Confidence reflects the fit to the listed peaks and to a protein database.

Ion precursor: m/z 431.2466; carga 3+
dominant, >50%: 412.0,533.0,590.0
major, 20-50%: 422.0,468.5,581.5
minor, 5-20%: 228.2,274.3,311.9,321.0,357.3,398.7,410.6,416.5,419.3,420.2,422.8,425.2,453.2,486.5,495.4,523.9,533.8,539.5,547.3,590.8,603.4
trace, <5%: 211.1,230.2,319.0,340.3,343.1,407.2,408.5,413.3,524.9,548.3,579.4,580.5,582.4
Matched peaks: 228.2 is b2 | 311.9 is y5 2+ | 357.3 is b3 | 412.0 is y7 2+ | 425.2 is prec-H2O 3+ | 468.5 is y8 2+ | 523.9 is y9-H2O 2+ | 533.0 is y9 2+ | 590.0 is y10 2+
Suggested sequence: LNEIAEYAIKK
Match confidence: 99%
Modifications: none
Molecular formula: C59H98N14O18
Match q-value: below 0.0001

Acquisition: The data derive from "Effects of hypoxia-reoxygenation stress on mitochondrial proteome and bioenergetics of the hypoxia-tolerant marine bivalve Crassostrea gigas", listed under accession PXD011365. The material is from Magallana gigas. Conditions of this sample: material: gill mitochondria; extract: phosphoprotein-enriched mitochondrial proteins. The digest was prepared with trypsin. Method used for fragmentation: CID. MS2 resolution: low (0.5 m/z tolerance).